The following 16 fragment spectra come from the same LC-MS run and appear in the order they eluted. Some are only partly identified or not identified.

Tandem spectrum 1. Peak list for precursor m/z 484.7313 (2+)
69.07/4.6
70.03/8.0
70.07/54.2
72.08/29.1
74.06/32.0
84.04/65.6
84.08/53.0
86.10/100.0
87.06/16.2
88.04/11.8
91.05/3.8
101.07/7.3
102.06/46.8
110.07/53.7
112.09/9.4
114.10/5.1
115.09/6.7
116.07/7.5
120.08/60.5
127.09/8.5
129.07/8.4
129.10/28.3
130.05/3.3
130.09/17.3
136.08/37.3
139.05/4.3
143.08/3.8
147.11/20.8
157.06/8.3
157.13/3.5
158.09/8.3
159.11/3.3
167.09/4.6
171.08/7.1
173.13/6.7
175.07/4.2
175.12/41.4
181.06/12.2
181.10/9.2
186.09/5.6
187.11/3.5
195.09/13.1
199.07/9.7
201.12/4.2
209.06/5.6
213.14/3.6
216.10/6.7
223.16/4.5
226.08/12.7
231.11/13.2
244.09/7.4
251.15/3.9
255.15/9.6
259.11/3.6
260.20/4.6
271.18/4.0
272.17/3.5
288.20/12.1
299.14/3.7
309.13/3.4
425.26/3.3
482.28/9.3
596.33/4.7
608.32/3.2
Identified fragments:
ion	m/z
y1	175.12
y2	288.20
y3	425.26
y4	482.28
y5	596.33
b2	244.09
y1-NH3	158.09
y2-NH3	271.18
b2-H2O	226.08
a1	102.06
a2	216.10
internal NGH	309.13
immonium E-H2O	84.04
immonium L/I	86.10
immonium N	87.06
immonium H	110.07
immonium R-NH3	112.09
Best match: ENENGHIR (good, 90%)
Molecular formula: C38H61N15O15
Order not fixed by the main ion series: E1-N2

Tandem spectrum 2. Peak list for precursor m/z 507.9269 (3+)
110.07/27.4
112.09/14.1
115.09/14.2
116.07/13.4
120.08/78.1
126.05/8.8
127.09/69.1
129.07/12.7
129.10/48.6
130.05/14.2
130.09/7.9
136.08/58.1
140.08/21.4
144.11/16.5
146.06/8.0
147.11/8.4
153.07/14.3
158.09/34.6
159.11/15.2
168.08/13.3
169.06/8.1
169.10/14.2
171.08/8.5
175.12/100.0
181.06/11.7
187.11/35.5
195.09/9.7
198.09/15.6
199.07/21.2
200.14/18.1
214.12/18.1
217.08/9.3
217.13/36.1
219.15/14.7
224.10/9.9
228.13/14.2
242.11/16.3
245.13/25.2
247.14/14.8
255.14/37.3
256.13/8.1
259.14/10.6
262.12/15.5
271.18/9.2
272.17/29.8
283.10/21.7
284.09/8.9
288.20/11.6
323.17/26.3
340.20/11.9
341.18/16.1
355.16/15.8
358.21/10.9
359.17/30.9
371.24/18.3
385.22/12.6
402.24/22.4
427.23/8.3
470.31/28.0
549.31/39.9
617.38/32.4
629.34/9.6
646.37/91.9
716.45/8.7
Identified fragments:
ion	m/z
y1	175.12
y2	288.20
y3	402.24
y4	549.31
y5	646.37
b2	259.14
b3	358.21
y1-NH3	158.09
y2-NH3	271.18
y3-NH3	385.22
y5-NH3	629.34
b2-NH3	242.11
b3-H2O	340.20
b3-NH3	341.18
b4-H2O	427.23
b4-H2O²⁺	214.12
a1	144.11
internal PFN	359.17
immonium R-NH3	112.09
immonium F	120.08
Best match: K(carb)SVSSQSEPFNLR (tentative, 60%); alternatively (carb)-KSVSSQSEPFNLR (speculative, 25%)

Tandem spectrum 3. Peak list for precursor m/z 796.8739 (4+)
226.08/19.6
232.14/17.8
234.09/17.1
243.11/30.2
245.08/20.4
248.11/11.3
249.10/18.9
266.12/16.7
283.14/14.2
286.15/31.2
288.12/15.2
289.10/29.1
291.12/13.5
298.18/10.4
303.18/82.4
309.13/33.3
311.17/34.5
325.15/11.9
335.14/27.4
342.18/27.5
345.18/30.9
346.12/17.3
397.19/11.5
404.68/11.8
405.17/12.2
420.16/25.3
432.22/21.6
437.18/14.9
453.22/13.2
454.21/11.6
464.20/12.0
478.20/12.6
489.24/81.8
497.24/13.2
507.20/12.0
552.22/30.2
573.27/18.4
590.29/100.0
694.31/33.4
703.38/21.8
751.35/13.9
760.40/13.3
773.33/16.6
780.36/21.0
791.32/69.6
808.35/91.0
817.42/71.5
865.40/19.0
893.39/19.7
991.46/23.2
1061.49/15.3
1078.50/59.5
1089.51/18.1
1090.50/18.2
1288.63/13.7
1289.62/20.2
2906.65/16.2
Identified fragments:
ion	m/z
y2	232.14
y3	303.18
y4	432.22
y5	489.24
y6	590.29
y7	703.38
y8	760.40
y9	817.42
b3	345.18
b6	694.31
b7	808.35
b7²⁺	404.68
y3-NH3	286.15
y6-NH3	573.27
b7-NH3	791.32
a7	780.36
p³⁺	1061.49
internal NQ	243.11
internal DE	245.08
internal TGE	288.12
internal PIS	298.18
internal YGN	335.14
internal NQV	342.18
Best match: KTDEYGNPMNQVDQYGNPISGGGGLTGEAGR via the M+2 peak (fair, 80%)

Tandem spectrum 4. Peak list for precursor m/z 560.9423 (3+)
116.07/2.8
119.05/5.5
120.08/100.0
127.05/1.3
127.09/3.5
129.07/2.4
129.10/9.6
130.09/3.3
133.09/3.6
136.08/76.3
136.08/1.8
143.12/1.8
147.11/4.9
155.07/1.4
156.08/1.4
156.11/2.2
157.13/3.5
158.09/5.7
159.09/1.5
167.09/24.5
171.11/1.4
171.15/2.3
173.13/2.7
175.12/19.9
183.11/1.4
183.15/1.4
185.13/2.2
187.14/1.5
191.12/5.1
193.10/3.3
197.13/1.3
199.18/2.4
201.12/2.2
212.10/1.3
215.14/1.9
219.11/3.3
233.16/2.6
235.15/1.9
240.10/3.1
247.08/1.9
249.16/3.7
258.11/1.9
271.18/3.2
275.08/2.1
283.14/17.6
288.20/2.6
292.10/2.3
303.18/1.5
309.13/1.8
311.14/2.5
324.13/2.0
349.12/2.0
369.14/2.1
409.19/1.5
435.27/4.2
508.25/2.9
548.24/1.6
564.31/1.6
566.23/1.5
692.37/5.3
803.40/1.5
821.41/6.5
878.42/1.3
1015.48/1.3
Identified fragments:
ion	m/z
y1	175.12
y2	288.20
y3	435.27
y4	564.31
y5	692.37
y6	821.41
y7²⁺	508.25
b2	311.14
y1-NH3	158.09
y2-NH3	271.18
y6-H2O	803.40
a2	283.14
internal AG	129.07
internal LA-CO	157.13
internal LA	185.13
internal EQ-H2O	240.10
internal EQ	258.11
internal NH(cam)	309.13
internal H(cam)E	324.13
internal NH(cam)EQ	566.23
immonium F	120.08
immonium Y	136.08
Best match: FYLAGNH(cam)EQEFLR (fair, 75%)

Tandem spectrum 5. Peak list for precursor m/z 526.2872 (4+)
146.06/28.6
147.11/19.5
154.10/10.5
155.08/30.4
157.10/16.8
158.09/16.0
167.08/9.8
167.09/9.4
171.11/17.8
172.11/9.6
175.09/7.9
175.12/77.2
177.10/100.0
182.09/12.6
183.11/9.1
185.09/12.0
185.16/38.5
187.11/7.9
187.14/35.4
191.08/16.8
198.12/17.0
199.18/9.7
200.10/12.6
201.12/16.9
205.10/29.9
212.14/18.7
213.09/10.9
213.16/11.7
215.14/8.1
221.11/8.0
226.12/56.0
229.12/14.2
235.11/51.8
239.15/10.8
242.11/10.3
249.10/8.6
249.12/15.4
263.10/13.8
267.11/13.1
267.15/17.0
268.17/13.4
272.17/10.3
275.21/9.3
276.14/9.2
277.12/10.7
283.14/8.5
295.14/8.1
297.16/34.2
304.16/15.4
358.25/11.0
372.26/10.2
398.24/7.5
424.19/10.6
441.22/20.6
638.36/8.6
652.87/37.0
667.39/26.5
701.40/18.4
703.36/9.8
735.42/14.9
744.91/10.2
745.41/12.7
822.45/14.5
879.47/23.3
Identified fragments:
ion	m/z
y1	175.12
y2	304.16
y3	441.22
y3²⁺	221.11
y5	667.39
y7	879.47
y11²⁺	652.87
y12²⁺	701.40
y13²⁺	744.91
y1-NH3	158.09
y3-NH3	424.19
b16-H2O²⁺	822.45
a2	191.08
internal SPG	242.11
internal PGL	268.17
internal PQA	297.16
y13²⁺ M+1	745.41
Best match: MSPQAVSPGLVRPDLLHER (good, 90%)
Molecular formula: C91H152N28O27S
Order not fixed by the main ion series: M1-V6, G9-R12, P13-D14

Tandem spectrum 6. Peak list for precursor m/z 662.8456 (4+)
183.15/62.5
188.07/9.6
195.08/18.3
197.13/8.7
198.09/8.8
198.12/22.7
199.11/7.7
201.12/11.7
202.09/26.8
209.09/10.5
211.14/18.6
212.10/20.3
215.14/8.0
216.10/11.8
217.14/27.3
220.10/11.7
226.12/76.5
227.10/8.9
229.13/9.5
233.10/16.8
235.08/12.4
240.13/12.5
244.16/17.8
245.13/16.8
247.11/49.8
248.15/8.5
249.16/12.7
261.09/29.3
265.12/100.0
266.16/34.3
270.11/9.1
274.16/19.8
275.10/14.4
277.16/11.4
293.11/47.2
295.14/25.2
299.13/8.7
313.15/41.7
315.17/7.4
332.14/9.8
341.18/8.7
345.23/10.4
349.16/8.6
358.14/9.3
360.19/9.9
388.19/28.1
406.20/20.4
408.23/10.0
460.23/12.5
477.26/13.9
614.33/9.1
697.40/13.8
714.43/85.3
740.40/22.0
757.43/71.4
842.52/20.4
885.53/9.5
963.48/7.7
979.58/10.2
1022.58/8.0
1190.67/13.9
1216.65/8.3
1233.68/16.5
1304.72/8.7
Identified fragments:
ion	m/z
y6	757.43
y7	885.53
y8	1022.58
y10	1233.68
b2	293.11
b3	406.20
y6-NH3	740.40
y10-NH3	1216.65
b2-H2O	275.10
b3-H2O	388.19
a2	265.12
internal PQS-H2O	295.14
internal PSN	299.13
internal PQS	313.15
internal SIN	315.17
internal PNH	349.16
internal MEP	358.14
internal PNHK	477.26
Best match: EYLMEPLPQSINPNHKPSNK(carb)LR (speculative, 25%); alternatively EYLMEPLPQSINPNHK(carb)PSNKLR (speculative, 5%)

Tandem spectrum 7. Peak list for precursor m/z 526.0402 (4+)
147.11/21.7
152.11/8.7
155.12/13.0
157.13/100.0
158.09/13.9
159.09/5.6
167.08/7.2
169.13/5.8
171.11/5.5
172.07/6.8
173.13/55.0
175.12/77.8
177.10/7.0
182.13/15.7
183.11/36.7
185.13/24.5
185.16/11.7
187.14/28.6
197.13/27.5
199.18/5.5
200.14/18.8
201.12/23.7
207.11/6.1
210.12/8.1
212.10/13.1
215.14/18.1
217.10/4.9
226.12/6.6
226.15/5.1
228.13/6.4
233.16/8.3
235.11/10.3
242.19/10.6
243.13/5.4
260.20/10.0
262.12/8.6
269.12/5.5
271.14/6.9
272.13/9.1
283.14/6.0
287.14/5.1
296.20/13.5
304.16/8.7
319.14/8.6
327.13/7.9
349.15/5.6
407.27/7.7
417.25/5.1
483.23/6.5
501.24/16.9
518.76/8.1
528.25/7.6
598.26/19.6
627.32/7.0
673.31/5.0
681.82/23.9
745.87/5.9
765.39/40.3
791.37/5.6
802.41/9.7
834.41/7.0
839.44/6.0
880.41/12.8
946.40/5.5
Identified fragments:
ion	m/z
y1	175.12
y2	304.16
y3	417.25
y6	765.39
y7	880.41
y8²⁺	518.76
y11²⁺	681.82
y12²⁺	745.87
y13²⁺	802.41
b2	185.13
y1-NH3	158.09
y2-NH3	287.14
y11-NH3²⁺	673.31
a2	157.13
internal PND	327.13
internal SFN	349.15
internal PNDR	483.23
internal PNDRD	598.26
Best match: AILTVLKPNDRDSFNLER (good, 85%)
Molecular formula: C92H153N27O29
Order not fixed by the main ion series: A1-I2, L3-V5, P8-D10, S13-N15

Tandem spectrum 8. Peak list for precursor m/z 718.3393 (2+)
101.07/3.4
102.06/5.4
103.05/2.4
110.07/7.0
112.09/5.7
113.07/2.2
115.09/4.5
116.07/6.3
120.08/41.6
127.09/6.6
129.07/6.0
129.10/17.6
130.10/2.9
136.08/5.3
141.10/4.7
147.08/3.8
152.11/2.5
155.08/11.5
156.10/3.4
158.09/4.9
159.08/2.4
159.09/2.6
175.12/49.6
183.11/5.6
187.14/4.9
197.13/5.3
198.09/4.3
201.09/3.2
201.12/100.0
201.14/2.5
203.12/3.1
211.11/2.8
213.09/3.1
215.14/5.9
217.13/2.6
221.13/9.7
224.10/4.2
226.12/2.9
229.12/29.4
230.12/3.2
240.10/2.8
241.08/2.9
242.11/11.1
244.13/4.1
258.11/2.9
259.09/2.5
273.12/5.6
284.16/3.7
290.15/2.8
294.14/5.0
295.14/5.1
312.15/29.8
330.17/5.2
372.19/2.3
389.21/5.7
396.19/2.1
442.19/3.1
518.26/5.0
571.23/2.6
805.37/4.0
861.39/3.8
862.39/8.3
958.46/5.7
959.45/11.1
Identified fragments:
ion	m/z
y1	175.12
y2	290.15
y3	389.21
y4	518.26
y7	805.37
y8	862.39
y9	959.45
b2	229.12
b3	330.17
y1-NH3	158.09
y2-NH3	273.12
y3-NH3	372.19
b2-H2O	211.11
b3-H2O	312.15
a2	201.12
internal PG-CO	127.09
internal PG	155.08
internal SA	159.08
internal LT-CO	187.14
internal LT-H2O	197.13
internal AQ(deam)	201.09
internal LT	215.14
internal PGS-H2O	224.10
internal Q(deam)E-H2O	241.08
internal PGS	242.11
internal Q(deam)E	259.09
internal PGSAQ(deam)	442.19
immonium E	102.06
immonium R-NH3	112.09
immonium F	120.08
Best match: DLTFPGSAQ(deam)EVDR (good, 95%)
Molecular formula: C61H94N16O24
Order not fixed by the main ion series: D1-L2, S7-Q9

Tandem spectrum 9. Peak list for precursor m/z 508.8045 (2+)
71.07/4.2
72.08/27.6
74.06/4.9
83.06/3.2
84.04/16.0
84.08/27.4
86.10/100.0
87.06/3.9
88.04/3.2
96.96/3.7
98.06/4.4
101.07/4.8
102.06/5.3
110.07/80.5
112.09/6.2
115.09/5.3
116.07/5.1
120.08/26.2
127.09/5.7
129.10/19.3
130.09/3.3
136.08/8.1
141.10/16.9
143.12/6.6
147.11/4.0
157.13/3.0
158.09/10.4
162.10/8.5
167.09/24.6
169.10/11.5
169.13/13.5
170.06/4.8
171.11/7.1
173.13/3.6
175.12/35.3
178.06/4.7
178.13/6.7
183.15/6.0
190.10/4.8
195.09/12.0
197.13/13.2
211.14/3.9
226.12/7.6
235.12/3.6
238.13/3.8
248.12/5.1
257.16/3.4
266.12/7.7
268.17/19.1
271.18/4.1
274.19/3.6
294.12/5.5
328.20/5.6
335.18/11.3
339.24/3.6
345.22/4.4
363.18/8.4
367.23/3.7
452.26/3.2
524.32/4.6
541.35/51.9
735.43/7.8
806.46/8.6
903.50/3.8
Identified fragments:
ion	m/z
y1	175.12
y2	274.19
y3	345.22
y5	541.35
y5²⁺	271.18
y7	735.43
y8	806.46
y9²⁺	452.26
b2	211.14
y1-NH3	158.09
y2-NH3	257.16
y3-NH3	328.20
y5-NH3	524.32
a2	183.15
internal PA-CO	141.10
internal VA-CO	143.12
internal GH-CO	167.09
internal PA	169.10
internal PV-CO	169.13
internal VA	171.11
internal GH	195.09
internal PV	197.13
internal PAG	226.12
internal HP	235.12
internal AGH	266.12
internal PVA	268.17
internal PAGH	363.18
internal PVAV	367.23
immonium V	72.08
immonium L/I	86.10
immonium H	110.07
immonium R-NH3	112.09
Best match: IPAGHPVAVR (firm, 99%)
Molecular formula: C46H77N15O11
Order not fixed by the main ion series: G4-H5, P6-V7

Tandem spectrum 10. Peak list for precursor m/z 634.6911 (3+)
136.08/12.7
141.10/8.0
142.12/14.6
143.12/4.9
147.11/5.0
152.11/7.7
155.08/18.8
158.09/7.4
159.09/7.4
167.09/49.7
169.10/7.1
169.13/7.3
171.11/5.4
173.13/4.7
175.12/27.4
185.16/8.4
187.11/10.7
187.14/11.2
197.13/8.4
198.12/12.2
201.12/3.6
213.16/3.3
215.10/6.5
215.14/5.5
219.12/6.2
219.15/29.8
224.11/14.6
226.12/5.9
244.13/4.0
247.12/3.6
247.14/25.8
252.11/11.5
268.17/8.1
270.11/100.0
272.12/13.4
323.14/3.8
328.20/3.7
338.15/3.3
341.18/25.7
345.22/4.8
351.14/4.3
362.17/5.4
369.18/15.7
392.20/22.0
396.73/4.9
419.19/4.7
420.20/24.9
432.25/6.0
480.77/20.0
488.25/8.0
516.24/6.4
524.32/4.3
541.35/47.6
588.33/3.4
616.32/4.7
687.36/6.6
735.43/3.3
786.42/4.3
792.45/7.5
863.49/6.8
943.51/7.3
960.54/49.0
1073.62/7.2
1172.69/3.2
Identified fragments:
ion	m/z
y1	175.12
y3	345.22
y5	541.35
y6	735.43
y7	792.45
y7²⁺	396.73
y8	863.49
y8²⁺	432.25
y9	960.54
y9²⁺	480.77
y10	1073.62
y11	1172.69
b2	215.14
y1-NH3	158.09
y3-NH3	328.20
y5-NH3	524.32
y9-NH3	943.51
b2-H2O	197.13
a2	187.14
internal PAG	226.12
internal PVA	268.17
internal PGD	270.11
internal GDV	272.12
internal DVF	362.17
internal PGDV	369.18
internal GDVF	419.19
internal PAGH(cam)	420.20
internal PGDVF	516.24
internal PAGH(cam)PV	616.32
Best match: LTPGDVFVIPAGH(cam)PVAVR (good, 90%)
Molecular formula: C88H140N24O23
Order not fixed by the main ion series: L1-T2, P3-F7, P14-V15, A16-V17

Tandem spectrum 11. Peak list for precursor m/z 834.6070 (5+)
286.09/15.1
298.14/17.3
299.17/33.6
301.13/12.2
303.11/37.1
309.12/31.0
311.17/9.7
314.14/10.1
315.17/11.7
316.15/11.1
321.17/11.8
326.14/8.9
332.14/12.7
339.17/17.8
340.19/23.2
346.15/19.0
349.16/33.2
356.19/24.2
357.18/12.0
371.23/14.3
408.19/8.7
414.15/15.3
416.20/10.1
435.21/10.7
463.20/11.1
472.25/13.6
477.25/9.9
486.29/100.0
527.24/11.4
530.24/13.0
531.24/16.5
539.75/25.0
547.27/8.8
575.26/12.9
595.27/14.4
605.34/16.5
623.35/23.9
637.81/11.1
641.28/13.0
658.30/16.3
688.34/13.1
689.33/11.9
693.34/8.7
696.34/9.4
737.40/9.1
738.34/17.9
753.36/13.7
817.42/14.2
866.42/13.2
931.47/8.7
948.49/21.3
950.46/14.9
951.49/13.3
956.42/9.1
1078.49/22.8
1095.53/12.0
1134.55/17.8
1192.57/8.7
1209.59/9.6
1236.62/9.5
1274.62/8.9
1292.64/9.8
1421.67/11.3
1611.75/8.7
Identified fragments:
ion	m/z
y4	486.29
y5	623.35
y6	737.40
y8	948.49
y9	1134.55
b3	356.19
b4	530.24
b5	658.30
y3-H2O	371.23
y5-H2O	605.34
y7-NH3	817.42
y8-NH3	931.47
b3-NH3	339.17
b5-NH3	641.28
b8-NH3	956.42
internal LDS-H2O	298.14
internal INA	299.17
internal SIN	315.17
internal LDS	316.15
internal LEP	340.19
internal PNH	349.16
internal QLD	357.18
internal C(pam)QL	416.20
internal NPNH	463.20
internal RVES	472.25
internal HPEL	477.25
internal PNHPE	575.26
internal PNHPEL	688.34
Best match: LNQC(pam)QLDSINALEPDHRVESEAGLTETWNPNHPELK (tentative, 40%)

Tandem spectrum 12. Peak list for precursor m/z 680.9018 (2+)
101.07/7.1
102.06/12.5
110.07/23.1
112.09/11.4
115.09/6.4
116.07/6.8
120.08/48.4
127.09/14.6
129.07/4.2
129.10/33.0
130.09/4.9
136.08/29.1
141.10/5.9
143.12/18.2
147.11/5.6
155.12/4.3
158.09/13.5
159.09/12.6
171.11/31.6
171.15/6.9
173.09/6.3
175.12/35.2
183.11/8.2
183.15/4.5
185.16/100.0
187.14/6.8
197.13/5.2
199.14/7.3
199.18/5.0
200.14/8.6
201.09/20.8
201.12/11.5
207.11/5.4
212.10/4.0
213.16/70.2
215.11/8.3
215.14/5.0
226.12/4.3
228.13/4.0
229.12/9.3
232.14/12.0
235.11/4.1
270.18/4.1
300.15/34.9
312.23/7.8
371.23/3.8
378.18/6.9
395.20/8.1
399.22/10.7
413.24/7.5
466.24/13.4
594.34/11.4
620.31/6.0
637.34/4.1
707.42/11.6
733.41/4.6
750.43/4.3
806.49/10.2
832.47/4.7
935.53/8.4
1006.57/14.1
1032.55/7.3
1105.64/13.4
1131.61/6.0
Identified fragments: no ion series assigned
Best match: none found

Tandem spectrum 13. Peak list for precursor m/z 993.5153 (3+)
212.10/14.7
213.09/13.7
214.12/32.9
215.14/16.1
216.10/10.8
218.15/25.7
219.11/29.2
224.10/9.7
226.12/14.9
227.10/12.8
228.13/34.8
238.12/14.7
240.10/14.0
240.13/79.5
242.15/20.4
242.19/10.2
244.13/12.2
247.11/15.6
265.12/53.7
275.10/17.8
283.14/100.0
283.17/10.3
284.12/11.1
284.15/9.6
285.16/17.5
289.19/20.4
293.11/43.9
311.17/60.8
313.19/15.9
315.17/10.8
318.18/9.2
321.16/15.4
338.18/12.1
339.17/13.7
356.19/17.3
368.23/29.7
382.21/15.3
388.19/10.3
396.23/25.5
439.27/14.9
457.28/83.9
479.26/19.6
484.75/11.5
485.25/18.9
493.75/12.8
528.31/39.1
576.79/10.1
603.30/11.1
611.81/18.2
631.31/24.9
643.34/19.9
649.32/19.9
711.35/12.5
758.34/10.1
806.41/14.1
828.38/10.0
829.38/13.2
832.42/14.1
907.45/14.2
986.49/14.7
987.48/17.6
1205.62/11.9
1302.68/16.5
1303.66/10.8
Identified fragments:
ion	m/z
y2	218.15
y3	289.19
y5	457.28
y6	528.31
y7	643.34
y8	806.41
y9	907.45
y12	1205.62
y13	1302.68
b2	293.11
b5	649.32
b10²⁺	611.81
b2-H2O	275.10
b3-H2O	388.19
b5-H2O	631.31
b8-H2O	986.49
b8-NH3	987.48
b8-H2O²⁺	493.75
b11-H2O	1303.66
a2	265.12
internal AAA	214.12
internal AAP	240.13
internal AVA	242.15
internal PAN	283.14
internal AAAA	285.16
internal AAAP	311.17
internal AVAA	313.19
internal FAV	318.18
internal PSK(carb)-H2O	338.18
internal PSK(carb)	356.19
internal PANI	396.23
Best match: EYLKDPSK(carb)FAVAAAAAPANITYDAPAAAK (tentative, 40%)

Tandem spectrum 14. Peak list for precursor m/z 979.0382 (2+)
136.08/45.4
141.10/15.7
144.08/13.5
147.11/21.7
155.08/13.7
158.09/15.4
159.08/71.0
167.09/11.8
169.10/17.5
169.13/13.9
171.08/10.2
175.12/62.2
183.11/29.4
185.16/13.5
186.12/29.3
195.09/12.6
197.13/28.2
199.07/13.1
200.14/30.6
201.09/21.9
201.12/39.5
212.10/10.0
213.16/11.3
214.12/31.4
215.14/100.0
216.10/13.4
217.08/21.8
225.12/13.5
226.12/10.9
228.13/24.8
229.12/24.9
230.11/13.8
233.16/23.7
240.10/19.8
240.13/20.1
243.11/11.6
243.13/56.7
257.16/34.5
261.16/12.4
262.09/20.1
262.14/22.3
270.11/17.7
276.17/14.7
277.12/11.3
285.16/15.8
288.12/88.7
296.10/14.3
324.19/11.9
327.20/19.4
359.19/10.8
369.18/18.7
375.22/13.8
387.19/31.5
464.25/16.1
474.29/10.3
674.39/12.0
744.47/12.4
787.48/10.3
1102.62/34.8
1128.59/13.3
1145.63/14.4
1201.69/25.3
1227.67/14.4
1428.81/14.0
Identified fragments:
ion	m/z
y1	175.12
y2	276.17
y6	674.39
y7	787.48
y10	1145.63
b2	159.08
b3	288.12
b4	387.19
y1-NH3	158.09
y10-NH3	1128.59
y11-NH3	1227.67
b3-H2O	270.11
b4-H2O	369.18
a4	359.19
internal LGG	228.13
internal VNL	327.20
Best match: SAEVVNLVTQELGGK(carb)ITR (speculative, 30%)

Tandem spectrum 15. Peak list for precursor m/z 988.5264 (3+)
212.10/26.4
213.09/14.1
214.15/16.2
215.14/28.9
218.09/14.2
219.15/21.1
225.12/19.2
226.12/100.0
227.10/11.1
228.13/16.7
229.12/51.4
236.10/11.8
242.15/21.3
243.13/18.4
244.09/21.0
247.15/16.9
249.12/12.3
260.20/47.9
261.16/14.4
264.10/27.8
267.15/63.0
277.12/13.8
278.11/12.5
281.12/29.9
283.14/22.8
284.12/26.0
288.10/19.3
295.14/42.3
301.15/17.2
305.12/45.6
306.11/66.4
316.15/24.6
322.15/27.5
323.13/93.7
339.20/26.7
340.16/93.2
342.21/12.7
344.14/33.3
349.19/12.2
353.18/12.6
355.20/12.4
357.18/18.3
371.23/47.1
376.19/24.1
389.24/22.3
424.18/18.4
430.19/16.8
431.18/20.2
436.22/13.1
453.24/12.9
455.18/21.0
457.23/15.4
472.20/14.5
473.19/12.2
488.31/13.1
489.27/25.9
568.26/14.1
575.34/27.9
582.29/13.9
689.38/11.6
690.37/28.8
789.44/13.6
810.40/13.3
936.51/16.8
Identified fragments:
ion	m/z
y2	260.20
y3	389.24
y4	488.31
y5	575.34
y6	689.38
b2	295.14
b3	424.18
y3-H2O	371.23
a2	267.15
Best match: FFEITPEKNPQLQDLNIFVNSVEIK via the M+1 peak (tentative, 45%); alternatively FFEITPEKNPQLQDLDIFVNSVEIK (speculative, 25%); alternatively FFEITPEKNPQLQDLNIFVN(deam)SVEIK (speculative, 15%)

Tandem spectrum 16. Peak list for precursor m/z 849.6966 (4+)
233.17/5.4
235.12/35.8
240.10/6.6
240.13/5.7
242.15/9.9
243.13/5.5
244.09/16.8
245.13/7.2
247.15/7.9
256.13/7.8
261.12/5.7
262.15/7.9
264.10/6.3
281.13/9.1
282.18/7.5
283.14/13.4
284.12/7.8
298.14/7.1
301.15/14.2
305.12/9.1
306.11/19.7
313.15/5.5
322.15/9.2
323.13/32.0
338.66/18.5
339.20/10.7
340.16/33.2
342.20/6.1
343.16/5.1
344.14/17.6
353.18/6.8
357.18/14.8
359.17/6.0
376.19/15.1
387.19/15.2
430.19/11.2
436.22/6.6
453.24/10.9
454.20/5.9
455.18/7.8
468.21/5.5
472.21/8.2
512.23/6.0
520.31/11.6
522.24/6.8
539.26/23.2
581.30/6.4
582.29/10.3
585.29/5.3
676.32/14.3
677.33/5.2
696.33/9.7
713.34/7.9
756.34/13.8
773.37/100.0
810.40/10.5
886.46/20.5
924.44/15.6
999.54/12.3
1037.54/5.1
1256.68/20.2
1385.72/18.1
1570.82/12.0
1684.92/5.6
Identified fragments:
ion	m/z
y2	262.15
y3	376.19
y4	539.26
y5	676.32
y5²⁺	338.66
y6	773.37
y6²⁺	387.19
y7	886.46
b2	261.12
y2-NH3	245.13
y3-NH3	359.17
y6-NH3	756.34
internal GAL	242.15
internal PQL	339.20
internal LDI	342.20
internal DLD	344.14
internal LQD	357.18
internal QDLD	472.21
Best match: YPQLQDLDIFISSVEIKEGALM(ox)LPHYNSR via the M+3 peak (good, 85%)
Molecular formula: C153H238N38O47S
Order not fixed by the main ion series: Y1-P2, Q3-M22, S28-R29

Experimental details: Proteolysis was carried out with trypsin. Fragmentation technique: HCD.